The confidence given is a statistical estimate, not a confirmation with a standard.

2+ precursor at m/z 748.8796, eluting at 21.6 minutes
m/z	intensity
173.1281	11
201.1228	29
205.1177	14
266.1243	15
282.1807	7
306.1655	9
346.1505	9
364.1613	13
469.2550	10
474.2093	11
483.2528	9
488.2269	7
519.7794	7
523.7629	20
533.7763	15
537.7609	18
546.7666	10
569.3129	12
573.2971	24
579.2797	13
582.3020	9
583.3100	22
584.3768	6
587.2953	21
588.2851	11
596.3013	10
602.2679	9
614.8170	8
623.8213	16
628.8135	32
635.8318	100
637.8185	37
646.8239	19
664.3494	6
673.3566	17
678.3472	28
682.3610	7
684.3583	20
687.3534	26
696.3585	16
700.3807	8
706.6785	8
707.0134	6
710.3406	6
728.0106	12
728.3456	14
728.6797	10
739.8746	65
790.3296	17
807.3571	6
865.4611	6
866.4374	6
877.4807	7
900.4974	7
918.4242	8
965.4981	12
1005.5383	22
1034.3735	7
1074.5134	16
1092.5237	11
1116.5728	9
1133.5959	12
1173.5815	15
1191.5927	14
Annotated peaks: 173.1281 (VT-CO internal), 201.1228 (VT internal), 205.1177 (y2), 266.1243 (HQ internal), 306.1655 (y3), 346.1505 (b3-H2O), 364.1613 (b3), 474.2093 (b4-H2O), 488.2269 (b10-H2O^2), 537.7609 (b11-H2O^2), 546.7666 (b11^2), 587.2953 (b12-H2O^2), 596.3013 (b12^2), 602.2679 (b6-H2O), 635.8318 (y13^2), 637.8185 (b13-H2O^2), 646.8239 (b13^2), 684.3583 (y14^2), 687.3534 (b14-H2O^2), 696.3585 (b14^2), 739.8746 (parent-H2O^2), 790.3296 (b8-H2O), 877.4807 (y9), 918.4242 (b9-H2O), 1005.5383 (y11), 1074.5134 (b11-H2O), 1092.5237 (b11), 1116.5728 (y12-NH3), 1133.5959 (y12), 1173.5815 (b12-H2O), 1191.5927 (b12)
Best hit: EPHQGAGMKGVVTVS - 0.99
Modified residues: none | Intensity explained: 61% | Backbone bonds with an ion: 9 of 14

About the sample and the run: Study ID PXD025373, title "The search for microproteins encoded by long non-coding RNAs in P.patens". Taxonomy: Physcomitrium patens. Sample details: material: gametophore; extract: endogenous peptides. Digestion: none; peptides measured without protease treatment. Spectra from Q Exactive HF, fragmentation method HCD.